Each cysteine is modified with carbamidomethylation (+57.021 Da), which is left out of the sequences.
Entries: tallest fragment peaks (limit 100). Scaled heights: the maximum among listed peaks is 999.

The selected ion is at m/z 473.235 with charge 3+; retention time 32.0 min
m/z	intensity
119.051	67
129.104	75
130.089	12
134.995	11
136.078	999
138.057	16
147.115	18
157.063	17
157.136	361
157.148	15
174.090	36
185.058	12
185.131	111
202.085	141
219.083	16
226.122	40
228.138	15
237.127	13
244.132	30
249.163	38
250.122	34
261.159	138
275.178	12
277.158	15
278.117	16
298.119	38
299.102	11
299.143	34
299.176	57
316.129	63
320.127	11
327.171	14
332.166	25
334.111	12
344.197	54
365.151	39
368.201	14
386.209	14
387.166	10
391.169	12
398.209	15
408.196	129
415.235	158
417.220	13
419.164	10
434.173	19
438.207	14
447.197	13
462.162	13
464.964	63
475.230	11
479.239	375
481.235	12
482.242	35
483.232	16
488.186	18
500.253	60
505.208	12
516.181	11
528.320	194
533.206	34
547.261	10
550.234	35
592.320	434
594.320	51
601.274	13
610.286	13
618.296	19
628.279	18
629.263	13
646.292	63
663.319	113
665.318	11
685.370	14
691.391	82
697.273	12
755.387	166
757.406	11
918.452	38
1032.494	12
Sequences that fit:
1) AINSNYYLAM[+15.9949]NK - very strong
Formula: C62H96N16O20S | Matched intensity: 85% | Backbone bonds with an ion: 10 of 11 | Species: Homo sapiens | Residues whose order the peaks leave open: A1-I2
Assignments: 147.115 -> y1, 261.159 -> y2, 408.196 -> y3, 479.239 -> y4, 592.320 -> y5, 755.387 -> y6, 918.452 -> y7, 1032.494 -> y8, 185.131 -> b2, 299.176 -> b3, 386.209 -> b4, 500.253 -> b5, 663.319 -> b6, 129.104 -> y1-H2O, 130.089 -> y1-NH3, 244.132 -> y2-NH3, 344.197 -> y3-CH4SO, 391.169 -> y3-NH3, 415.235 -> y4-CH4SO, 528.320 -> y5-CH4SO, 691.391 -> y6-CH4SO, 665.318 -> y11-NH3++, 368.201 -> b4-H2O, 482.242 -> b5-H2O, 483.232 -> b5-NH3, 646.292 -> b6-NH3, 157.136 -> a2, 174.090 -> internal NS-CO, 202.085 -> internal NS, 219.083 -> internal AM[+15.9949], 228.138 -> internal IN, 249.163 -> internal YL-CO, 250.122 -> internal NY-CO, 277.158 -> internal YL, 278.117 -> internal NY, 298.119 -> internal NSN-H2O, 316.129 -> internal NSN, 332.166 -> internal LAM[+15.9949], 365.151 -> internal SNY, 136.078 -> imm(Y)

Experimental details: The biological material was derived from Homo sapiens. The digesting enzyme was trypsin. Precursor fragmentation: HCD.